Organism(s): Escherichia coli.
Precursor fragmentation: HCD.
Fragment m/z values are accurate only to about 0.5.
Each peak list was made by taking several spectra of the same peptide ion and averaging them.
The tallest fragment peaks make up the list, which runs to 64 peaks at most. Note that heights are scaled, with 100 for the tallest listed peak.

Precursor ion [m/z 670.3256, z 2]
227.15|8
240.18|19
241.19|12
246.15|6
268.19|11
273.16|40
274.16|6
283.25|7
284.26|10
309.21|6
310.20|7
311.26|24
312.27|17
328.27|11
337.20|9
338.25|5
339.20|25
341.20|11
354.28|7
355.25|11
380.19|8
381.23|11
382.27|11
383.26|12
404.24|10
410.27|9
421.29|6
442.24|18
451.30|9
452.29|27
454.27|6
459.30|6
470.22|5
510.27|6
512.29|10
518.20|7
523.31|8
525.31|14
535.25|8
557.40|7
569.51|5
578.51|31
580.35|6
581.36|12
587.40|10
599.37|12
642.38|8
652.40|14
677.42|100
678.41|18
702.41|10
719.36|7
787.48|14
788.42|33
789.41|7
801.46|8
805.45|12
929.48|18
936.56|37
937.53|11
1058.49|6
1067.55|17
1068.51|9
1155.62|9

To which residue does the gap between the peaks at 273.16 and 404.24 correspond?
For a gap of 131.08, the match is methionine (M), with residue mass 131.04.

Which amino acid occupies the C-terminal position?
Lysine (K)

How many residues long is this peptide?
A total of 12 residues.

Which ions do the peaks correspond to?
273.16 b3, 339.20 y6 2+, 404.24 b4, 452.29 y4, 518.20 b5-NH3, 535.25 b5, 580.35 y5, 677.42 y6, 678.41 y6 13C, 787.48 y7-H2O, 788.42 y7-NH3, 789.41 y7-NH3 13C, 805.45 y7, 936.56 y8, 937.53 y8 13C, 1067.55 y9, 1068.51 y9 13C

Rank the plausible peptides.
1) TGNMMQPQL(+6)ADK	99%

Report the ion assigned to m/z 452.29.
That's y4 at m/z 452.29, in other words the last 4 residues (LADK), charge 1+.

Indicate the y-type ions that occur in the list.
y4, y5, y6, y7, y8 and y9.

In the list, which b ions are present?
b3, b4 and b5.